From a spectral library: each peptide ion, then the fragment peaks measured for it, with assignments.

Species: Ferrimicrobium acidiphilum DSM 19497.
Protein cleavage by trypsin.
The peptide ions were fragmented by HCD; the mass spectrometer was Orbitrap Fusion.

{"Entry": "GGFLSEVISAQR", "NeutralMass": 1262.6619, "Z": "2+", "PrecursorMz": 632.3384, "mz": [120.080, 150.975, 151.907, 173.381, 173.399, 175.117, 208.007, 249.242, 262.119, 347.207, 374.214, 375.209, 404.131, 421.237, 461.248, 462.246, 510.279, 540.878, 573.271, 574.331, 601.826, 602.328, 606.831, 623.327, 642.348, 645.354, 673.400, 698.887, 802.443, 841.466, 856.464, 889.475, 944.984, 1002.556, 1042.542, 1044.586, 1113.583], "intensity": [27, 4, 4, 6, 38, 6, 5, 5, 33, 7, 11, 11, 5, 9, 36, 8, 6, 5, 6, 39, 9, 18, 11, 8, 11, 7, 37, 10, 31, 9, 6, 100, 6, 15, 11, 6, 13], "ann": ["imm. F", "", "", "", "", "y1", "", "", "b3", "", "y3", "", "", "", "y4", "", "", "", "b6-H2O", "y5", "", "", "", "prec-H2O^2", "", "", "y6", "", "y7", "", "", "y8", "", "y9", "", "", ""]}
Conf.: 99%

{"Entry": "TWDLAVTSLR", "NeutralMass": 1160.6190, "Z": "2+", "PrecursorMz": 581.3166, "mz": [129.066, 130.065, 132.081, 159.091, 173.396, 175.119, 187.086, 260.139, 270.124, 286.104, 288.135, 302.114, 375.236, 383.194, 403.162, 476.283, 488.251, 498.238, 516.246, 522.280, 530.796, 569.274, 572.811, 575.352, 587.285, 646.389, 659.347, 758.423, 759.472, 856.482, 874.500, 1060.581], "intensity": [5, 2, 3, 2, 3, 1, 6, 32, 1, 2, 24, 3, 4, 1, 26, 15, 2, 1, 4, 2, 1, 2, 1, 25, 3, 37, 1, 1, 26, 2, 100, 2], "ann": ["", "", "", "imm. W", "", "y1", "", "a2", "b2-H2O", "", "b2", "internal WD", "y3", "", "b3", "y4", "a4", "b4-H2O", "b4", "y9-NH3^2", "y9^2", "b5-H2O", "", "y5", "b5", "y6", "", "", "y7", "y8-H2O", "y8", "y9"]}
Conf.: 99%

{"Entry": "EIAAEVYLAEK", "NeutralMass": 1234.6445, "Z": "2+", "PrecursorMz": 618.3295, "mz": [117.175, 120.081, 137.459, 186.088, 197.129, 215.140, 278.793, 296.163, 483.633, 554.792, 599.356, 623.341, 722.414, 735.228, 808.388, 828.187, 851.449, 922.497, 993.528, 1007.340], "intensity": [19, 25, 23, 24, 36, 100, 25, 52, 26, 34, 89, 47, 39, 31, 30, 35, 42, 49, 72, 32], "ann": ["", "", "", "", "", "a2", "", "b3-H2O", "", "", "", "y5", "y6", "", "", "", "y7", "y8", "y9", ""]}
Conf.: 99%